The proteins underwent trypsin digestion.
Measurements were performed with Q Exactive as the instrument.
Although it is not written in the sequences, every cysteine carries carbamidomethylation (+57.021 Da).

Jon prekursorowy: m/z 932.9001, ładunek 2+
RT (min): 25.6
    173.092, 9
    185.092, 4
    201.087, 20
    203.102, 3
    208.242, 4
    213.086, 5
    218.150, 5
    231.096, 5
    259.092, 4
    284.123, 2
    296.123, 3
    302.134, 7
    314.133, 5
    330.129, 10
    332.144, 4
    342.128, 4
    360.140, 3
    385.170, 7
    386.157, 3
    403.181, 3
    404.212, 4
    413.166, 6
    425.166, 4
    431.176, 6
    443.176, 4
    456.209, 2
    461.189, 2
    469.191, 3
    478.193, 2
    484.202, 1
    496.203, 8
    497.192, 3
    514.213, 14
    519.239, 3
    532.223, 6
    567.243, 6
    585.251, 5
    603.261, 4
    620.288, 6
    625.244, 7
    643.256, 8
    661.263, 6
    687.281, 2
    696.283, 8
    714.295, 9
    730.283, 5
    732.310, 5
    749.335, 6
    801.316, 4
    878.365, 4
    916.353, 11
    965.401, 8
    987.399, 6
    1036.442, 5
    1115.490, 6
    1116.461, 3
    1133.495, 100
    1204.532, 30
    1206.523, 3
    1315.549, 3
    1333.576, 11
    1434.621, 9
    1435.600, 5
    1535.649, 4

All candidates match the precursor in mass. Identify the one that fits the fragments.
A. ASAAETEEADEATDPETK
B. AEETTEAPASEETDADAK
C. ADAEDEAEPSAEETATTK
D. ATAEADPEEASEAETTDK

B
How many b and y ions does each candidate match? 2 for A, 21 for B, 0 for C and 1 for D.

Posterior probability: 99%
Fragment assignments: a2 = 173.092 | int(TT-H2O) = 185.092 | b2 = 201.087 | int(TT) = 203.102 | int(ET-H2O) = 213.086 | y2 = 218.150 | int(ET) = 231.096 | int(EE) = 259.092 | a3 = 302.134 | int(ETT-H2O) = 314.133 | b3 = 330.129 | int(ETT) = 332.144 | int(EET-H2O) = 342.128 | int(EET) = 360.140 | int(PASE) = 385.170 | a4 = 403.181 | y4 = 404.212 | b4-H2O = 413.166 | b4 = 431.176 | int(EETT) = 461.189 | b5-H2O = 514.213 | y5 = 519.239 | b5 = 532.223 | y11 2+ = 567.243 | y6-NH3 = 603.261 | y6 = 620.288 | b6-H2O = 643.256 | b6 = 661.263 | b7-H2O = 714.295 | b7 = 732.310 | y7 = 749.335 | y8 = 878.365 | y9 = 965.401 | y10 = 1036.442 | y11-H2O = 1115.490 | b11 = 1116.461 | y11 = 1133.495 | y12 = 1204.532 | y13-H2O = 1315.549 | y13 = 1333.576 | y14 = 1434.621 | y15 = 1535.649